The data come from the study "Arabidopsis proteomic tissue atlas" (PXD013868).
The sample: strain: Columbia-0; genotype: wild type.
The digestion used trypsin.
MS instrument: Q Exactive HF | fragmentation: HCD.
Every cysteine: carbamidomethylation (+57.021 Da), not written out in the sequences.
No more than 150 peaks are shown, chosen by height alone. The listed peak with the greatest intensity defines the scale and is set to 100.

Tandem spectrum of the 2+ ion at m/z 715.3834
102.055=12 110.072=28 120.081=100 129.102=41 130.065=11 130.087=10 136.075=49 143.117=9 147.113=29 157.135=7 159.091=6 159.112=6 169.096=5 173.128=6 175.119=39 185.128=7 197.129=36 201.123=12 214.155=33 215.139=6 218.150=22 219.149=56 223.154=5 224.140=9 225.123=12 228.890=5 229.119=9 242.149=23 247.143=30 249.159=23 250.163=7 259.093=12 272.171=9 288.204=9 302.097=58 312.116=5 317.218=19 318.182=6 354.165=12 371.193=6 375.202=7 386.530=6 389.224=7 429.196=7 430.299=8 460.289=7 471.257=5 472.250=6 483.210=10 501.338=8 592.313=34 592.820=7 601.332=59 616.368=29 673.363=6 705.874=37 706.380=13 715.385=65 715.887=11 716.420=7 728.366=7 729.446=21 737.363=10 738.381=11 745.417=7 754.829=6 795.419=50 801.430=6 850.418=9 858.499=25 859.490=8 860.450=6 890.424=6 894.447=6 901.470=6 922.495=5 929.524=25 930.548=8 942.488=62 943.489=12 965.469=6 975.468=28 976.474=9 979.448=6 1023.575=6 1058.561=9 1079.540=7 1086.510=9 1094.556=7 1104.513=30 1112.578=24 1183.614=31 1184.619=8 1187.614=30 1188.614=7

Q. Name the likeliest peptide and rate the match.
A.
1. FVAGLFGHPLTDR 0.98

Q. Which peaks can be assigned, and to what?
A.
175.119 y1
601.332 y5
738.381 y6
795.419 y7
942.488 y8
1112.578 y10
1183.614 y11
592.313 y11++
247.143 b2
318.182 b3
375.202 b4
1094.556 y10-H2O
219.149 a2
715.385 precursor++
110.072 imm. H
120.081 imm. F
592.820 y11++ iso1
715.887 precursor++ iso1
943.489 y8 iso1
1184.619 y11 iso1
Further peaks fit a co-eluting peptide: QLEEAEIDAIVAK, 2+, precursor 714.88. Ions: y1 147.113, y2 218.150, b2 242.149, y3 317.218, b3 371.193, y4 430.299, y5 501.338, y6 616.368, y7 729.446, y9 929.524, y11 1187.614